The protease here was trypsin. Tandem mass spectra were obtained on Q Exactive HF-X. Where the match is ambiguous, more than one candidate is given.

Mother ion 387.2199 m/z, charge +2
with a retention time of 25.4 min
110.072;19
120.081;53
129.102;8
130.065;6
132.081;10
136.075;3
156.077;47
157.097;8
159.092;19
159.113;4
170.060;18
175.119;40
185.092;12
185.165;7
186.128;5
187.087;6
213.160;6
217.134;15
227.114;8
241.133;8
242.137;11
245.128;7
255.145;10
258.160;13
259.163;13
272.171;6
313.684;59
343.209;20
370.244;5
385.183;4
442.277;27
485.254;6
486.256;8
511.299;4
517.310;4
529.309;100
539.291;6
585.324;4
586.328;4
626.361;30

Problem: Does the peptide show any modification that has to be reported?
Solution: Negative.

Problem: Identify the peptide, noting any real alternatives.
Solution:
* FPSVAPR [firm, 99%]

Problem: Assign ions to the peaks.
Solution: 175.119 is y1 | 272.171 is y2 | 343.209 is y3 | 442.277 is y4 | 529.309 is y5 | 626.361 is y6 | 313.684 is y6 2+ | 245.128 is b2 | 255.145 is y2-NH3 | 511.299 is y5-H2O | 217.134 is a2 | 157.097 is internal-PS-CO | 185.092 is internal-PS | 120.081 is immonium F

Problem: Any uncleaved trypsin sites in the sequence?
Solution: Count: 0.

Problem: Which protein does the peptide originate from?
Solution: L-gulono-1,4-lactone dehydrogenase (Rv1771, P9WIT3, Mycobacterium tuberculosis), residues 260 to 266.

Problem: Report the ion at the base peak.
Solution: The identity of the m/z 529.309 peak is y5: the last 5 residues (SVAPR), charge 1+.